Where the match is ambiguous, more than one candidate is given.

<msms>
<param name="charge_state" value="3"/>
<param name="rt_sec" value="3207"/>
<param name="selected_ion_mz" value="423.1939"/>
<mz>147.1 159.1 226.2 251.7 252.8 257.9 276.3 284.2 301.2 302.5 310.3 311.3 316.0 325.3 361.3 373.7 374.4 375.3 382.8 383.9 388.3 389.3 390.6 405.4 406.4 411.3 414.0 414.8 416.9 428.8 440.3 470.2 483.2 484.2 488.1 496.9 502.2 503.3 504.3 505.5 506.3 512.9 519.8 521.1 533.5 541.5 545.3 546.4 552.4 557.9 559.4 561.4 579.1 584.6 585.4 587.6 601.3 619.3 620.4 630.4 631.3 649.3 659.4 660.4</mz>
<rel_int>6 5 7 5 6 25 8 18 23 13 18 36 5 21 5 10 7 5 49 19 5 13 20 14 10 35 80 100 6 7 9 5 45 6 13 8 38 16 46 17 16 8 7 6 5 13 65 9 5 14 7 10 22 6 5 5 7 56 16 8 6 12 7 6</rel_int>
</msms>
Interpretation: EQDEVFMNQK (fairly high)
Calculated monoisotopic mass: 1266.5551 Da; Intensity explained: 10%; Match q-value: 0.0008; Residues the ladder does not order: E1-E4, F6-M7, N8-Q9
Matched peaks: 147.1 y1 | 301.2 b5++ | 389.3 y3 | 440.3 b7++ | 502.2 b4 | 503.3 b4 isotope | 601.3 b5

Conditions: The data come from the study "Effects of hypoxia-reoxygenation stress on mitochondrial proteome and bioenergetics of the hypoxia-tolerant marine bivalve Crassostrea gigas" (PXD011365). The material is from Magallana gigas. Recorded for this sample: material: gill mitochondria; extract: phosphoprotein-enriched mitochondrial proteins. Enzymatic digestion was performed using trypsin. Frag. method: CID. Fragment tolerance: 0.5 m/z.